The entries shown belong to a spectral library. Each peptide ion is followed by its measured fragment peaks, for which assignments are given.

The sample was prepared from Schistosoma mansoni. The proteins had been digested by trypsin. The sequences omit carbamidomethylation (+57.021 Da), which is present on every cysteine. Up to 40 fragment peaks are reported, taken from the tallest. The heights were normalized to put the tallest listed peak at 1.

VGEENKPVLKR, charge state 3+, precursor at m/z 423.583
  102.055/0.06 (Imm-E)
  110.072/0.03
  129.102/0.28 (a2)
  141.066/0.03
  143.118/0.01
  157.097/0.07 (b2)
  159.077/0.06 (int GE-CO)
  169.134/0.01 (int PV-CO)
  175.119/0.16 (y1)
  187.072/0.10 (int GE)
  197.128/0.02 (int PV)
  209.092/0.03
  226.082/0.01 (int EN-H2O)
  226.119/0.11
  243.145/0.04 (int NK)
  244.094/0.01 (int EN)
  303.213/0.04 (y2)
  316.114/0.02 (int GEE)
  337.151/0.08
  398.309/0.01
  398.346/0.01
  398.376/0.01
  416.297/0.07 (y3)
  430.159/0.01 (int GEEN)
  466.193/0.02
  492.304/0.01 (y8^2+)
  515.366/0.05 (y4)
  541.226/0.01
  576.825/0.01 (y10-NH3^2+)
  595.394/0.05 (y5-NH3)
  612.419/1.00 (y5)
  740.517/0.09 (y6)
  824.445/0.01
  837.532/0.02 (y7-NH3)
  854.557/0.12 (y7)
  965.595/0.05 (y8-H2O)
  983.599/0.04 (y8)
  1094.631/0.02 (b10)
  1169.662/0.12 (y10)
  1256.585/0.01
Reliability: very high

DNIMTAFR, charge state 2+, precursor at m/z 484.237
  72.081/0.15
  74.061/0.10 (Imm-T)
  84.045/0.08
  84.081/0.08
  86.097/0.70 (Imm-L/I)
  88.040/0.14 (a1)
  102.055/0.05
  104.053/0.05 (Imm-M)
  110.072/0.11
  120.081/0.18 (Imm-F)
  129.103/0.14
  136.076/0.06
  139.123/0.18
  147.113/0.06
  175.119/0.23 (y1)
  185.056/0.10
  195.040/0.05
  202.082/0.08 (a2)
  203.102/0.16
  212.067/0.09 (b2-H2O)
  213.050/0.10 (b2-NH3)
  217.137/0.04
  230.077/0.70 (b2)
  231.097/0.06
  237.135/0.13
  298.140/0.19
  305.161/0.12 (y2-NH3)
  317.175/0.06
  322.188/0.06 (y2)
  381.177/0.07
  393.225/0.10 (y3)
  397.399/0.04
  397.429/0.04
  397.464/0.05
  478.270/0.06
  494.272/0.80 (y4)
  607.303/0.12 (y5-H2O)
  625.313/1.00 (y5)
  699.339/0.04
  738.397/0.37 (y6)
Reliability: very high